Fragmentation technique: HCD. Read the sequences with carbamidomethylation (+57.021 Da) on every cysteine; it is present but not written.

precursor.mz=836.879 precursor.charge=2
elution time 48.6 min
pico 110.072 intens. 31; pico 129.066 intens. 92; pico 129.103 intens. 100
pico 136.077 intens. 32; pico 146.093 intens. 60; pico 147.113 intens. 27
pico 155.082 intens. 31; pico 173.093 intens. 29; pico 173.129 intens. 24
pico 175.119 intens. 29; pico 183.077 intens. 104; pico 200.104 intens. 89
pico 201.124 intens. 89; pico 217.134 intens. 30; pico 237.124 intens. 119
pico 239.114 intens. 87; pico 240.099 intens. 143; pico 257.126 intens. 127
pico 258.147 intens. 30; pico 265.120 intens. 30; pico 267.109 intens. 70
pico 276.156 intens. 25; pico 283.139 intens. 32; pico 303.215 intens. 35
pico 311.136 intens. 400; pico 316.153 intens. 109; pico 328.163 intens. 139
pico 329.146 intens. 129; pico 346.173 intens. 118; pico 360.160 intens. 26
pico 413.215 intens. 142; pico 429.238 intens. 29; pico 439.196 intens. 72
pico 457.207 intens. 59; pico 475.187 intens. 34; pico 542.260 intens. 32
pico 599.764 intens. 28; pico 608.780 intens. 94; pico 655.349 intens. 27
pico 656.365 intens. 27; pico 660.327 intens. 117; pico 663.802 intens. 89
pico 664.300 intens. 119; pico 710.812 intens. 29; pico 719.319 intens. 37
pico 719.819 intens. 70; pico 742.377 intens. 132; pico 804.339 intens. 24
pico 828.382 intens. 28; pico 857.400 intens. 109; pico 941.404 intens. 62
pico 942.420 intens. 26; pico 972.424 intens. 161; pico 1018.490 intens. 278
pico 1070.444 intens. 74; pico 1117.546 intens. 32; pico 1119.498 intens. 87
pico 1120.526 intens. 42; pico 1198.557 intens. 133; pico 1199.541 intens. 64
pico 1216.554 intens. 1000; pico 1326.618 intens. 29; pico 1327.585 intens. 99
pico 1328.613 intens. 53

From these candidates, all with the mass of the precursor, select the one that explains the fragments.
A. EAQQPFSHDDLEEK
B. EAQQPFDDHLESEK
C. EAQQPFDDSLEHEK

C, sequence EAQQPFDDSLEHEK. The b and y ions that match come to 8 for A, 10 for B and 13 for C.

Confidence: near certain, 99%
Identified fragments: {"1216.55": "y10", "311.14": "b3-18", "972.42": "y8", "413.22": "y3", "328.16": "int. AQQ", "1198.56": "y10-18", "742.38": "y6", "329.15": "b3", "257.13": "int. QQ", "664.30": "y11-17^2+", "316.15": "int. DSL", "857.40": "y7", "183.08": "b2-18", "129.10": "y1-18", "1327.59": "y11-17", "608.78": "y10^2+", "200.10": "int. AQ", "201.12": "int. SL", "663.80": "y11-18^2+", "239.11": "int. EH-28", "1119.50": "y9", "439.20": "b4-18", "267.11": "int. EH", "1199.54": "y10-17", "457.21": "b4", "475.19": "int. PFDD", "542.26": "y4", "110.07": "Imm-H", "258.15": "y2-18", "173.09": "a2", "147.11": "y1", "655.35": "y5", "360.16": "int. PFD", "276.16": "y2", "173.13": "int. SL-28"}